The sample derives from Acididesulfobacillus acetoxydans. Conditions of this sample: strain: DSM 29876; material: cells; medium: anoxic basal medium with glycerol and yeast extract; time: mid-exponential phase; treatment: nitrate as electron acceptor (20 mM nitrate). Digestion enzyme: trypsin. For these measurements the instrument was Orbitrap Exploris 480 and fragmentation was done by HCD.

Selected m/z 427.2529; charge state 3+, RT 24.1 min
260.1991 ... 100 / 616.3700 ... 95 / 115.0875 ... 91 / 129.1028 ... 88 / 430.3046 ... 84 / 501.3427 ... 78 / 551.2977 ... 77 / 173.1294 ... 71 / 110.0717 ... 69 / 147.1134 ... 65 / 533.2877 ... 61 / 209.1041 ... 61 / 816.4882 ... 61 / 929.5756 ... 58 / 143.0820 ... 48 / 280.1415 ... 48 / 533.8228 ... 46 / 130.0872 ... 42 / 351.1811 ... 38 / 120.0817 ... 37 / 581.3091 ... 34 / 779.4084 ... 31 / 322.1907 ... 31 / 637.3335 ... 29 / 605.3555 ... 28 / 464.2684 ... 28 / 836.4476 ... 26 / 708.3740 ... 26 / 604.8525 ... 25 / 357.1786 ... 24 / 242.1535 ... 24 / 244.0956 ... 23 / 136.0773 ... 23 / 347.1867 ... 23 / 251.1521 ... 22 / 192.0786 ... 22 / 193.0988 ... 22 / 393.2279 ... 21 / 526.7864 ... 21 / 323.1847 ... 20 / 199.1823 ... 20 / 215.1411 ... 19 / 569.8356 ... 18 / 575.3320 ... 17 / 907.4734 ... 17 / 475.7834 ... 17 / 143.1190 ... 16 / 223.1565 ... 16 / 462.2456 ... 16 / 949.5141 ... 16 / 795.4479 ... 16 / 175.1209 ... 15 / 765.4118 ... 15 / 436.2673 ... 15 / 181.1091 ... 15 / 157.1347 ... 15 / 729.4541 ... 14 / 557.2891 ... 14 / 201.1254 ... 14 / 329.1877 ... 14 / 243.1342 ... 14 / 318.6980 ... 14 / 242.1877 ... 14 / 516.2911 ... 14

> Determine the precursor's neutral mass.
Take the m/z, subtract 1.00728, multiply what remains by 3, and you get 1278.737 Da.

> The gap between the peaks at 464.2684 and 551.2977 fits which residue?
The peaks are 87.0293 apart, matching serine (S) with residue mass 87.0320.

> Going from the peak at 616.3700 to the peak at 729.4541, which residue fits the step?
The spacing of 113.0841 matches leucine or isoleucine (L/I), whose residue mass is 113.0841.

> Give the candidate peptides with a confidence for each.
AAAHLSLDAGILK (confident)

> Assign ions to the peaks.
110.0717 is H immonium, 115.0875 is a2, 129.1028 is y1-H2O, 130.0872 is y1-NH3, 143.0820 is b2, 147.1134 is y1, 173.1294 is int. LS-CO, 181.1091 is int. AH-CO, 201.1254 is int. LS, 209.1041 is int. AH, 223.1565 is int. HL-CO, 242.1535 is int. AGI, 242.1877 is y2-H2O, 244.0956 is int. DAG, 251.1521 is int. HL, 260.1991 is y2, 280.1415 is int. AAH, 322.1907 is int. AHL, 323.1847 is a4, 351.1811 is b4, 357.1786 is int. LDAG, 393.2279 is int. AAHL, 430.3046 is y4, 436.2673 is a5, 464.2684 is b5, 501.3427 is y5, 533.2877 is b6-H2O, 533.8228 is y10^2, 551.2977 is b6, 604.8525 is y12^2, 605.3555 is y12^2+i, 616.3700 is y6, 729.4541 is y7, 779.4084 is b8, 816.4882 is y8, 907.4734 is b10, 929.5756 is y9